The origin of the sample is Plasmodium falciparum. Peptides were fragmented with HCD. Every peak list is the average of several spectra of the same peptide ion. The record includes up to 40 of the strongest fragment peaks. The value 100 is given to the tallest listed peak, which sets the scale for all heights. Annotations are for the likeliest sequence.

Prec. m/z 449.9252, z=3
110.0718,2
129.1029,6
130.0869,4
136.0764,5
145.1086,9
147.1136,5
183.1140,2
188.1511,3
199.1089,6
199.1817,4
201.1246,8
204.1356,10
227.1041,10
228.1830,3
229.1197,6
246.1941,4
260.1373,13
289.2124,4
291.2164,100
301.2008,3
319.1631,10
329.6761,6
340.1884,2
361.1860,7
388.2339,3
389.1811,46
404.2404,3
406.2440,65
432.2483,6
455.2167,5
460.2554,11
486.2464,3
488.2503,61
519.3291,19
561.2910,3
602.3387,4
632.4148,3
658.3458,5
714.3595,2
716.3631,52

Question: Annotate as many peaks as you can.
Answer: 291.2164 -> y1+ | 406.2440 -> y2+ | 519.3291 -> y3+ | 632.4148 -> y4+ | 260.1373 -> b1+ | 389.1811 -> b2+ | 488.2503 -> b3+ | 716.3631 -> b5+ | 388.2339 -> y2-H2O+ | 361.1860 -> a2+ | 460.2554 -> a3+ | 201.1246 -> EV-CO internal | 229.1197 -> EV internal | 145.1086 -> cleaved tag

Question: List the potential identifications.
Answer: (itraq4)-DEVIDLIDK(itraq4)
P(correct): 0.99
Runners-up: none in contention